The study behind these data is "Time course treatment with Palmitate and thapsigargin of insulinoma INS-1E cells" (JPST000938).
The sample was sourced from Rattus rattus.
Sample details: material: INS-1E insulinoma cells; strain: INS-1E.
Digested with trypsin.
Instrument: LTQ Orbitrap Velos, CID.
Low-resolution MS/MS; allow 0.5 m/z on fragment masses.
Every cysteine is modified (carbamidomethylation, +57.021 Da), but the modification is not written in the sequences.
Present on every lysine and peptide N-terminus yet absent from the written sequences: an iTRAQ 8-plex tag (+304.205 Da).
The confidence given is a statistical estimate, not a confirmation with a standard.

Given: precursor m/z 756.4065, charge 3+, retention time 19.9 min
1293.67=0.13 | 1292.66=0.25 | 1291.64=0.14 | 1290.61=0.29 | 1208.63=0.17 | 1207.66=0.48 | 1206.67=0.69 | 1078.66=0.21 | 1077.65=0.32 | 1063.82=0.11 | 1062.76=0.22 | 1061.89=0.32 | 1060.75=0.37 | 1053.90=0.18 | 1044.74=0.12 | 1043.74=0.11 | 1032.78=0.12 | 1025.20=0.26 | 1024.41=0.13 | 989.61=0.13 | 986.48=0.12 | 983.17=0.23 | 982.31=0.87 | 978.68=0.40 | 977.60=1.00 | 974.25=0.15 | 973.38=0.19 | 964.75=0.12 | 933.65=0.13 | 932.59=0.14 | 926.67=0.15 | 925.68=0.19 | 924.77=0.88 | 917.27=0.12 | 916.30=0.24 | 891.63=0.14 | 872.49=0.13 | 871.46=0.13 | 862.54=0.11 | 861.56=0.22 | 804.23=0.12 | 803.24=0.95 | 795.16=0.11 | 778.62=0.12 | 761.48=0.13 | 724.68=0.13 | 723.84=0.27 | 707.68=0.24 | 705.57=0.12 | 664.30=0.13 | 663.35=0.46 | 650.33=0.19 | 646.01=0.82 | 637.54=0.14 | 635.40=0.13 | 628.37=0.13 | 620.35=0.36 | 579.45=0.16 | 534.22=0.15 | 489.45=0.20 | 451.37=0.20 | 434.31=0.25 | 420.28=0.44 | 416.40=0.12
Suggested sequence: DNELRENDKEQLR
Confidence: very likely
Elemental formula: C80[13C]14H159N29[15N]2O33
Theoretical neutral mass: 2266.2127 Da
Mass error: -6.6 ppm
Matched intensity: 46%
Bond coverage: 7 of 12
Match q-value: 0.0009
Precursor neutral mass: 2266.198 Da
Residues whose order the peaks leave open: L4-R5, N7-D8, K9-E10, Q11-R13
Explained peaks: 416.40 is y3 | 420.28 is b1 | 489.45 is y5^2+ | 534.22 is b2 | 579.45 is b7-H2O^2+ | 635.40 is a3 | 646.01 is b8^2+ | 663.35 is b3 | 664.30 is b3 isotope | 803.24 is y10^2+ | 924.77 is y12^2+ | 932.59 is b5 | 977.60 is y5 | 978.68 is y5 isotope | 1206.67 is y7 | 1207.66 is y7 isotope | 1290.61 is b8 | 1291.64 is b8 isotope